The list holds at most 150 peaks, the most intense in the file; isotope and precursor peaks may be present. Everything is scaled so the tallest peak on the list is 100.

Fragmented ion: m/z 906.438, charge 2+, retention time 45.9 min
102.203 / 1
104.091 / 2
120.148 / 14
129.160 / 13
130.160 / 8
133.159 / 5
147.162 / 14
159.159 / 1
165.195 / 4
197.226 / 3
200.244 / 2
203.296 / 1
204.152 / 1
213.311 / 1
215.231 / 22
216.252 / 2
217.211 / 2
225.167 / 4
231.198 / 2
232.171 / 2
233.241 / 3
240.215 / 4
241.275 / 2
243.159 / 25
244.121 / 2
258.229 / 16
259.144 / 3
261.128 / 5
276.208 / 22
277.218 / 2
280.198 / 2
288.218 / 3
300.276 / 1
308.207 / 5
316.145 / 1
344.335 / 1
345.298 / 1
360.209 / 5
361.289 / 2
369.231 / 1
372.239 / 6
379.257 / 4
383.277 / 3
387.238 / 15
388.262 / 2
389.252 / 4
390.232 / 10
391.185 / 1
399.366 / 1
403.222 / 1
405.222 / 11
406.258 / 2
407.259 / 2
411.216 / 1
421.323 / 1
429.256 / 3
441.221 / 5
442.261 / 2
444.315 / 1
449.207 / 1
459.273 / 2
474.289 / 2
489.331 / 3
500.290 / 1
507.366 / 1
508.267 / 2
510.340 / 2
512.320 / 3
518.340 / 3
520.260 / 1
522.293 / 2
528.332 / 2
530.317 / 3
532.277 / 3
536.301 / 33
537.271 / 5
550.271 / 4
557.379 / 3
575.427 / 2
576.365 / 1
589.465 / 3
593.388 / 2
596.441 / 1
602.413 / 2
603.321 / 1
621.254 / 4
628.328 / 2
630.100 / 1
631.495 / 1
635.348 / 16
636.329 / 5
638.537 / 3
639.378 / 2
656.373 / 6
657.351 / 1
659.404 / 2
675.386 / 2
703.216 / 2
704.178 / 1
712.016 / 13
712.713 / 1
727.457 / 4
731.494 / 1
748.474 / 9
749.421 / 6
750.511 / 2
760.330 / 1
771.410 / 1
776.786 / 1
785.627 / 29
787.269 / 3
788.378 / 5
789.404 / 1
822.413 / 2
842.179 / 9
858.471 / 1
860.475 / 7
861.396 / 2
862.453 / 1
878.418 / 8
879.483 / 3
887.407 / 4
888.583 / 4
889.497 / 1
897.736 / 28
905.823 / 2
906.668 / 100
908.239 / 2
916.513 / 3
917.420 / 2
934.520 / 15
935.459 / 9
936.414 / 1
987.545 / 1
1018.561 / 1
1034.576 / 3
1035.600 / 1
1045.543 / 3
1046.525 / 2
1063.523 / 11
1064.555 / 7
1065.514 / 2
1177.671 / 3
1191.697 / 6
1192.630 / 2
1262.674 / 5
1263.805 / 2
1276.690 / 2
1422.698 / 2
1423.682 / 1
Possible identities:
- ELFC[+57.0215]AKEWLVMEEK	toss-up, 60%
- none of these	toss-up, 40%
Precursor neutral mass: 1810.861 Da
Matched peaks: b7-NH3 (861.396); b7 (878.418); y8 (1063.523); y11 (1422.698)

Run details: The experiment used HCD for fragmentation. Origin: chemical peptide synthesis.